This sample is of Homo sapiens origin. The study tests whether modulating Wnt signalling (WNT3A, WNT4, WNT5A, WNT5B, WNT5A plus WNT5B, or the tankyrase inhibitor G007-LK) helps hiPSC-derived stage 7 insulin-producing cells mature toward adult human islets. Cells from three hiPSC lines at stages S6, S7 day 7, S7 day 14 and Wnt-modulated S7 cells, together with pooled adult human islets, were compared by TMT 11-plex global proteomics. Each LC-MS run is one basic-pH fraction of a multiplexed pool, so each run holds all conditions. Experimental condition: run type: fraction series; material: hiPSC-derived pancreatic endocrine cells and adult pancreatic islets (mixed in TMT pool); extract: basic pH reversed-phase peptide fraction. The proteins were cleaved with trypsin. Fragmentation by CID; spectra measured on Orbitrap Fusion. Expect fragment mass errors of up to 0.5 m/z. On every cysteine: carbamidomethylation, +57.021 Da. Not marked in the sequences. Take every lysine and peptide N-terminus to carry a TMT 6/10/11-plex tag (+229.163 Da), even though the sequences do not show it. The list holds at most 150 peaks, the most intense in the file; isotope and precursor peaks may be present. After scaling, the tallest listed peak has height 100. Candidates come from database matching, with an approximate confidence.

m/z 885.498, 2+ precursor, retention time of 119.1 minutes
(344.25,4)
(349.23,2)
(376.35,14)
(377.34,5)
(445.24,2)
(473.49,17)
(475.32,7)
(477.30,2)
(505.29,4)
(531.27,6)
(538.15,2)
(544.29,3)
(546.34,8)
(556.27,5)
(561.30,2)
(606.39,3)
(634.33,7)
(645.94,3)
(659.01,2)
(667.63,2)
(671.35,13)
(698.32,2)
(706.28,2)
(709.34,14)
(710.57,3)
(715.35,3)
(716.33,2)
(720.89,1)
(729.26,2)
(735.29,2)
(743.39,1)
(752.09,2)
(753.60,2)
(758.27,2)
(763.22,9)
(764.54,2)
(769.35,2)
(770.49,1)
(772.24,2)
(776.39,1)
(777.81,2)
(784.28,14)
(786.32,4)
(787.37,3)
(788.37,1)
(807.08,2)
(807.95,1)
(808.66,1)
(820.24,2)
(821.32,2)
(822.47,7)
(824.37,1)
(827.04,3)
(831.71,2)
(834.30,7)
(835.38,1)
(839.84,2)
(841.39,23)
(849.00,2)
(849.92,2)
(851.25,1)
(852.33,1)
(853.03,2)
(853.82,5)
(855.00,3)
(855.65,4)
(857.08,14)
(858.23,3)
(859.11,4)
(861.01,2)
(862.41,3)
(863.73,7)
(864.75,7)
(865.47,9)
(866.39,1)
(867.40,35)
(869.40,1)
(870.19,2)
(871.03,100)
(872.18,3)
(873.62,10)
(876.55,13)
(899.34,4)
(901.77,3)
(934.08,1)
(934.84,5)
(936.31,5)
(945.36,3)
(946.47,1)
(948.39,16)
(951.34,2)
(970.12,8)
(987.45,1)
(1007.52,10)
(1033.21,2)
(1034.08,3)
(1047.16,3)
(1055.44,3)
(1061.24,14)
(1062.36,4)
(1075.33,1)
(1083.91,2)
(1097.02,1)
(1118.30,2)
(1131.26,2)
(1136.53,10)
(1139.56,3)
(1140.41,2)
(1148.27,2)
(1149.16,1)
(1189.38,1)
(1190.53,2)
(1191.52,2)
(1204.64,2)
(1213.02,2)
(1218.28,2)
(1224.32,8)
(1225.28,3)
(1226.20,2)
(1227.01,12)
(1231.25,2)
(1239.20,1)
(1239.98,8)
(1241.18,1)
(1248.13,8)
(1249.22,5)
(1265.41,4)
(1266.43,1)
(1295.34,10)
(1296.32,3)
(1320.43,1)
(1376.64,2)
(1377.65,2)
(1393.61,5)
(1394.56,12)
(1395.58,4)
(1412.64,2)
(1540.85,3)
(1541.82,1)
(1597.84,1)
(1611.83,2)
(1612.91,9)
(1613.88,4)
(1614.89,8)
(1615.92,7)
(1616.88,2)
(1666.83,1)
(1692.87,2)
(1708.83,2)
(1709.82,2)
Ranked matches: {"FQEEANIYAVK": 0.99}
Elemental formula: C76[13C]8H130N16[15N]2O23
Share of listed intensity explained: 25%
Cleavages seen: 10 of 10
Taxon: Homo sapiens
Neutral mass: 1768.981 Da
Residues the ladder does not order: none
Peak assignments:
948.39	b6
1061.24	b7
376.35	y1
709.34	y4
876.55	prec-H2O^2
1394.56	b10
1007.52	y7
1136.53	y8
1295.34	b9
763.22	b4
546.34	y3
475.32	y2
634.33	b3
834.30	b5
822.47	y5
1393.61	y10
1395.58	b10 isotope
505.29	b2
1062.36	b7 isotope
1296.32	b9 isotope
606.39	a3
735.29	a4
835.38	b5 isotope